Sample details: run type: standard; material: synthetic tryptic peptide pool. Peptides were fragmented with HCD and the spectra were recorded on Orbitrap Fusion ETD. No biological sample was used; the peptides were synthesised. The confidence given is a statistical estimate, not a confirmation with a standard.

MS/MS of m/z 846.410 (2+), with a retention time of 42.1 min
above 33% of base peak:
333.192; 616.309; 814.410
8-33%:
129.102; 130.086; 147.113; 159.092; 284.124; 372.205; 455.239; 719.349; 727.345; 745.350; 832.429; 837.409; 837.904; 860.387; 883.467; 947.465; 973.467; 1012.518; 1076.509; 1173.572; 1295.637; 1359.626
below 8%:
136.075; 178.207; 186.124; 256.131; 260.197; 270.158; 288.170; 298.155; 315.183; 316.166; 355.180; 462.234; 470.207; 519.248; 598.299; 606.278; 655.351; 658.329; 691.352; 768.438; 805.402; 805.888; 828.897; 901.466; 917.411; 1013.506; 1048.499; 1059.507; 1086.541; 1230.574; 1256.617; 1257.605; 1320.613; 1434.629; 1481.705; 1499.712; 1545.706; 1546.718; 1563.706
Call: KGWM[+15.9949]SILDEPGEWK, confident
Mods: oxidation on M4; Intensity explained: 93%; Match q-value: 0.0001
Peaks accounted for: 147.113: y1, 333.192: y2, 462.234: y3, 616.309: y5, 745.350: y6, 860.387: y7, 973.467: y8, 1086.541: y9, 1320.613: y11, 1563.706: y13, 186.124: b2, 372.205: b3, 519.248: b4, 606.278: b5, 719.349: b6, 832.429: b7, 947.465: b8, 1076.509: b9, 1173.572: b10, 1230.574: b11, 1359.626: b12, 1545.706: b13, 129.102: y1-H2O, 130.086: y1-NH3, 315.183: y2-H2O, 316.166: y2-NH3, 598.299: y5-H2O, 727.345: y6-H2O, 1256.617: y11-CH4SO, 1499.712: y13-CH4SO, 1546.718: y13-NH3, 355.180: b3-NH3, 455.239: b4-CH4SO, 655.351: b6-CH4SO, 768.438: b7-CH4SO, 814.410: b7-H2O, 883.467: b8-CH4SO, 1012.518: b9-CH4SO, 1295.637: b12-CH4SO, 1481.705: b13-CH4SO, 691.352: a6, 1048.499: a9, 837.409: precursor-H2O++, 837.904: precursor-NH3++, 284.124: internal-EPG, 470.207: internal-PGEW, 159.092: immonium W, 1013.506: b9-CH4SO isotope, 1257.605: y11-CH4SO isotope